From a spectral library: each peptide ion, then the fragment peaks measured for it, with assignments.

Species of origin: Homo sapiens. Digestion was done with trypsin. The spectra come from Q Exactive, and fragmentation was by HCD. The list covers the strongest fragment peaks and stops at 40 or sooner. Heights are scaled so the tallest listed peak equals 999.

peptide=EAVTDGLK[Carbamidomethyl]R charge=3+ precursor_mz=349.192
530.340 = 999 y4
155.081 = 712
265.674 = 562 y4++
175.119 = 548 y1
645.367 = 338 y5
243.163 = 331
360.235 = 312 y2
143.118 = 284
171.076 = 280
373.711 = 233 y6++
217.082 = 224 internal TD
183.076 = 212 b2-H2O
189.087 = 185 internal TD-CO
129.102 = 185
173.128 = 179
128.107 = 155
323.188 = 152 y5++
746.413 = 137 y6
342.194 = 135
237.163 = 134 y3++
364.706 = 122 y6-H2O++
473.319 = 122 y3
129.066 = 122
169.097 = 101
498.239 = 98
315.213 = 97
186.123 = 86
300.676 = 85
351.201 = 83
274.102 = 83 internal TDG
173.092 = 83 a2
627.346 = 79
110.071 = 79
141.102 = 79
611.325 = 76
485.322 = 76
136.075 = 75
356.193 = 75
217.133 = 74
314.181 = 74 y5-H2O++
Certainty: 90%